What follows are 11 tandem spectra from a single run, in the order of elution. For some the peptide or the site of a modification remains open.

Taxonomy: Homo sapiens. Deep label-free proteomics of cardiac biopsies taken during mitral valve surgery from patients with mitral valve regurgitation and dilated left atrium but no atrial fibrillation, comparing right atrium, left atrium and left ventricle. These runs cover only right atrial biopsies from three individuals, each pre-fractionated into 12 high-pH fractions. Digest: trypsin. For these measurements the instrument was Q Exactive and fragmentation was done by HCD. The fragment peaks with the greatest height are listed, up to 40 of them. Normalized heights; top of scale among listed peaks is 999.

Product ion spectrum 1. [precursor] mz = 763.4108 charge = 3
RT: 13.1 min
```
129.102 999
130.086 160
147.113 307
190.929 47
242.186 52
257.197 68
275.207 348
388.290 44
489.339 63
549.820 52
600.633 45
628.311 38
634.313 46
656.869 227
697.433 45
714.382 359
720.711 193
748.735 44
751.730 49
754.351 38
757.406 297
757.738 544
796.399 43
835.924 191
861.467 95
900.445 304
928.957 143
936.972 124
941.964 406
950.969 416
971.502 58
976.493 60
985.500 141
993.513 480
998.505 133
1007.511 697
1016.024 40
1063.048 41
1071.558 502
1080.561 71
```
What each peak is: none made
Likeliest peptide: unassigned

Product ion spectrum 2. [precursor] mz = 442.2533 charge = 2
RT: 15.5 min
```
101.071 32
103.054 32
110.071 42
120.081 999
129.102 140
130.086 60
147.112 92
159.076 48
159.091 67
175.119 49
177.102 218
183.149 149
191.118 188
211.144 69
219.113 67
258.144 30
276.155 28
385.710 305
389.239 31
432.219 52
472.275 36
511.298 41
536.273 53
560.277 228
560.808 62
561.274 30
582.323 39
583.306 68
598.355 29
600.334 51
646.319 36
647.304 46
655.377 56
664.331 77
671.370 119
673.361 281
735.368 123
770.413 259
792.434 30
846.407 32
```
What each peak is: y1 +R 175.119, y3 +QE 432.219, y4 +Q 560.277, y5 +L 673.361, y6 +P 770.413, y6(2+) 385.710, b2 +IP 211.144, a2 183.149, immonium Q 101.071
Likeliest peptide: IPLQQER
Probability correct: 90%
Alternatives: none found
Likely interfering peptide: FAQM(ox)LEK (2+, m/z 441.72): y1 147.112, b2 219.113, y2 276.155, y3 389.239, y4 536.273, y5 664.331, y6 735.368

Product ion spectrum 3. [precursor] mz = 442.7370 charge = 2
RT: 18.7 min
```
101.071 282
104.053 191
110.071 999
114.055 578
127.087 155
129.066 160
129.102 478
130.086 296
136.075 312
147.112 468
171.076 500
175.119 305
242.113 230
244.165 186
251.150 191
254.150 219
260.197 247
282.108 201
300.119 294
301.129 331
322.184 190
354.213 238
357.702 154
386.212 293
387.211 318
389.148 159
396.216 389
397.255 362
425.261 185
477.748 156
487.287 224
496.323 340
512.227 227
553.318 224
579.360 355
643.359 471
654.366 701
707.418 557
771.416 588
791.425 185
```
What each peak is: y1 +K 147.112, y2 +L 260.197, y3 +H 397.255, y4 +V 496.323, b3 +C(cam)ID 389.148, y1-H2O 129.102, y1-NH3 130.086, immonium H 110.071
Likeliest peptide: C(cam)IDVHLK
Probability correct: 70%
Alternatives: anything else [30%]

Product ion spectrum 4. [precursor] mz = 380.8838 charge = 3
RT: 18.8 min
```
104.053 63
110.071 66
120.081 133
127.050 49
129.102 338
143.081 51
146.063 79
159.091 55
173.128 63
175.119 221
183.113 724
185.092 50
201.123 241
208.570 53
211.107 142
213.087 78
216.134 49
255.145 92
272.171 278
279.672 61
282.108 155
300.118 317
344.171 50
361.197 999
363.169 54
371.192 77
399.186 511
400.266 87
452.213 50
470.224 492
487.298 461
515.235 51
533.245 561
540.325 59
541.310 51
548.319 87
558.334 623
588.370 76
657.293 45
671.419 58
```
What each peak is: none made
Likeliest peptide: not identified

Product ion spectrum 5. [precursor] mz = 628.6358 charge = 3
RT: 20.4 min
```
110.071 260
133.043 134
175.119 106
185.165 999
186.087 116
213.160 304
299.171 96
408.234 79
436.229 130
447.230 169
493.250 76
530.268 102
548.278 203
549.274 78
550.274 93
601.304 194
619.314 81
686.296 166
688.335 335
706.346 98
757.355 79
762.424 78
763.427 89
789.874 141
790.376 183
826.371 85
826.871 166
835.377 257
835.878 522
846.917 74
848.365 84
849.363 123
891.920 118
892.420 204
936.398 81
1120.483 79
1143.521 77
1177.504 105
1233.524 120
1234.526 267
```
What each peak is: none made
Likeliest peptide: no confident match

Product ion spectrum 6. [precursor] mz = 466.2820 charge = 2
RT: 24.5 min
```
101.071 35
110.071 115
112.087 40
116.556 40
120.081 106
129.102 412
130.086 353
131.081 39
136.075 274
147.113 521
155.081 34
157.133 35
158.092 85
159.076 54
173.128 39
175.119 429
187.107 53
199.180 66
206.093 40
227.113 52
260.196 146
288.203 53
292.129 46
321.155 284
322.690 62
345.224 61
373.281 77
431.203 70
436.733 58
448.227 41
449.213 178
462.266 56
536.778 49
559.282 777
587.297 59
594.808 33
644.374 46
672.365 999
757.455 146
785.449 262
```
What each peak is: none made
Likeliest peptide: no peptide assigned

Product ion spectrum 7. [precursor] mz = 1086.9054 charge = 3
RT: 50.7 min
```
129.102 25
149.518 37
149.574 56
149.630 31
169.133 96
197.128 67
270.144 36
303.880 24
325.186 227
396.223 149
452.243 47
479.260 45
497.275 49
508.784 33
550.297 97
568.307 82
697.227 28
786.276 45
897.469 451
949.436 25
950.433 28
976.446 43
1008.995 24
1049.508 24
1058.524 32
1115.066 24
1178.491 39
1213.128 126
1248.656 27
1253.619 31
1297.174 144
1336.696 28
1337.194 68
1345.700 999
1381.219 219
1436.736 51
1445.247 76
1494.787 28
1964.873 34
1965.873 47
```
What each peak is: none made
Likeliest peptide: no reliable match

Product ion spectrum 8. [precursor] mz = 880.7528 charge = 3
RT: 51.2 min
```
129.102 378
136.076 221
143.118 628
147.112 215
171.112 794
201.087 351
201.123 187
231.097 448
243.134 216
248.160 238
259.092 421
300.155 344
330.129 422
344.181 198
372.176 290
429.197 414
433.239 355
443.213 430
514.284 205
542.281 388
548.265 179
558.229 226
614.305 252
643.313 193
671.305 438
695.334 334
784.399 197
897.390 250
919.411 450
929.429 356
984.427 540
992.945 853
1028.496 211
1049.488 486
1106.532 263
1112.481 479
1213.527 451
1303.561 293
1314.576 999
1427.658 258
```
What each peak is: none made
Likeliest peptide: unassigned

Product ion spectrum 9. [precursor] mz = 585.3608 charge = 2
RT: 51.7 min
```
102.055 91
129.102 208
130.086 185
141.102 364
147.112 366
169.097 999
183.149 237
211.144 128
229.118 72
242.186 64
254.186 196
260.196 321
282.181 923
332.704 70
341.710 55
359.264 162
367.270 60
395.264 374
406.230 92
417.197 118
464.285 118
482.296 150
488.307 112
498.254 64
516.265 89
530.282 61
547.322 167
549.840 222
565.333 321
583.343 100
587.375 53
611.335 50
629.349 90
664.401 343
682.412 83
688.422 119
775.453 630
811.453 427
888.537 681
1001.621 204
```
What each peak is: none made
Likeliest peptide: unidentified

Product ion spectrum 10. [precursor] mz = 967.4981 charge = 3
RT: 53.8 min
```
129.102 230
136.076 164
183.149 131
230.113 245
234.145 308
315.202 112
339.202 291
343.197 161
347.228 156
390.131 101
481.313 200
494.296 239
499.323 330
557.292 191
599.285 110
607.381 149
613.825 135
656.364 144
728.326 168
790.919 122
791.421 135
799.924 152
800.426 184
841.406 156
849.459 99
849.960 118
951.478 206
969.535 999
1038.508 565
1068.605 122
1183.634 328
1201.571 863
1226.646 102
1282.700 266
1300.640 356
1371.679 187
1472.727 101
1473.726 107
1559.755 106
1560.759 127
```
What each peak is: none made
Likeliest peptide: no peptide assigned

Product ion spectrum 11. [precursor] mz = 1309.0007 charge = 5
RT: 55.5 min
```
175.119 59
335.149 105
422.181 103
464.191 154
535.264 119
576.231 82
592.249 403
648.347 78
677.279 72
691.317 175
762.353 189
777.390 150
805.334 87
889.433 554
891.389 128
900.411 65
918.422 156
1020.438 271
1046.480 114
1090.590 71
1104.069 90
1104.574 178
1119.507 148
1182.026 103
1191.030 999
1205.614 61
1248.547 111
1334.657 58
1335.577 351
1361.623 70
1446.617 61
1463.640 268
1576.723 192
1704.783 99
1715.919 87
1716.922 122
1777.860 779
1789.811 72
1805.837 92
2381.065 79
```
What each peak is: none made
Likeliest peptide: not identified